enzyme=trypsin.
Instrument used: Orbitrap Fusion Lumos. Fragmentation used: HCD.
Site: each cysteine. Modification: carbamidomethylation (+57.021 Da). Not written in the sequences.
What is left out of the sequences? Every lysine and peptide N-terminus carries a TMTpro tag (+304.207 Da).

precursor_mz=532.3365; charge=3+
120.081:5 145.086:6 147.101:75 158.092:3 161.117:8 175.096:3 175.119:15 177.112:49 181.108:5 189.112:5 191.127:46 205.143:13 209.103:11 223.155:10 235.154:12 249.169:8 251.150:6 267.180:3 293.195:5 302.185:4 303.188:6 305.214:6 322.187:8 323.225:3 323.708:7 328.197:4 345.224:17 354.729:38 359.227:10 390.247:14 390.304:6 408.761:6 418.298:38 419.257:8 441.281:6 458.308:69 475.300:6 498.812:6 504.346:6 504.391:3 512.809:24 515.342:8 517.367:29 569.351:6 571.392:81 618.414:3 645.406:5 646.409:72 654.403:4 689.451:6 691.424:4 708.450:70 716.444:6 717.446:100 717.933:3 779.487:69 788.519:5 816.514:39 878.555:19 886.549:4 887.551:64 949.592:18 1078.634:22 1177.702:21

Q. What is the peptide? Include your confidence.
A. LVEAVAHILGIR - secure, 99%

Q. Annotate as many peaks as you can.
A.
* 158.092 = y1-NH3
* 175.119 = y1
* 181.108 = AH-CO internal
* 209.103 = AH internal
* 223.155 = HI-CO internal
* 251.150 = HI internal
* 305.214 = cleaved tag
* 322.187 = AHI internal
* 328.197 = y3-NH3
* 345.224 = y3
* 354.729 = y6++
* 390.247 = y7++
* 390.304 = a1
* 418.298 = b1
* 441.281 = y4-NH3
* 458.308 = y4
* 475.300 = y9++
* 512.809 = b7++
* 517.367 = b2
* 569.351 = b8++
* 571.392 = y5
* 618.414 = a3
* 646.409 = b3
* 654.403 = b10++
* 689.451 = a4
* 691.424 = y6-NH3
* 708.450 = y6
* 717.446 = b4
* 779.487 = y7
* 788.519 = a5
* 816.514 = b5
* 878.555 = y8
* 887.551 = b6
* 949.592 = y9
* 1078.634 = y10
* 1177.702 = y11

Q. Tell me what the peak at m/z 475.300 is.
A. m/z 475.300: y9++, the last 9 residues (AVAHILGIR), charge 2+.

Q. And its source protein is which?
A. Fatty acid synthase (FASN, P49327), residues 2127 to 2138.

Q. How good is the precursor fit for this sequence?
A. Theory gives m/z 532.3370; the error is then -0.9 ppm.